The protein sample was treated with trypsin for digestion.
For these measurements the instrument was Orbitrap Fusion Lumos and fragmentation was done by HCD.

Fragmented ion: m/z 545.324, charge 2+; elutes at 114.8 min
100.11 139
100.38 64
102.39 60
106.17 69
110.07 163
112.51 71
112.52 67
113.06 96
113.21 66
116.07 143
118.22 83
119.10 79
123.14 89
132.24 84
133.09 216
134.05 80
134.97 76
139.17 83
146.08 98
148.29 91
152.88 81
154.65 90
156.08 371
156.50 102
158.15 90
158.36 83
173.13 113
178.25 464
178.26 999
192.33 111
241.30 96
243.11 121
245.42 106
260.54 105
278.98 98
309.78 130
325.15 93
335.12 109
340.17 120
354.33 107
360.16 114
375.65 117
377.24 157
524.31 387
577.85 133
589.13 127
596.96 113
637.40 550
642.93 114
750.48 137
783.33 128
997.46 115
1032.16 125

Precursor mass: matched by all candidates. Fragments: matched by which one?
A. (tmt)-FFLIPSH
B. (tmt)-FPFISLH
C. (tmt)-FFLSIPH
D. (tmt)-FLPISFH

Option A: (tmt)-FFLIPSH. Match counts for b and y ions: 7 for A, 2 for B, 4 for C and 2 for D.

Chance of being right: 99%
Peak annotations: imm. H (110.07) | y1 (156.08) | y2 (243.11) | y3 (340.17) | b1 (377.24) | b2 (524.31) | b3 (637.40) | b4 (750.48)